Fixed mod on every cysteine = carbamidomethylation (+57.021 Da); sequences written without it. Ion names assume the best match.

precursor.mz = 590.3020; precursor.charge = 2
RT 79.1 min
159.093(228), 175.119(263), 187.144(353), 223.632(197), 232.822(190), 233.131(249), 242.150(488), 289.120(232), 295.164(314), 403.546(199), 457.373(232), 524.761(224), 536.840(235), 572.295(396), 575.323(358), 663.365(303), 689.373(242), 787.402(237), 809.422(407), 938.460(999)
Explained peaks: y1 175.12 | b2 242.15 | y9-H2O^2+ 524.76 | y7 809.42 | y8 938.46
Candidate peptides:
1) LQESFLN(deam)TAR 75%
2) anything else 25%
Precursor neutral mass: 1178.589 Da

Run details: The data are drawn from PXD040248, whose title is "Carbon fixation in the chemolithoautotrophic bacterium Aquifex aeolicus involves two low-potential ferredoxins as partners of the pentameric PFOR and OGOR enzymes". Species of origin: Aquifex aeolicus. Conditions of this sample: strain: VF5; material: cells; medium: SME mineral medium with H2/CO2 and thiosulfate; time: late exponential phase; extract: soluble fraction. The protein sample was treated with trypsin for digestion. Acquired on Q Exactive with HCD.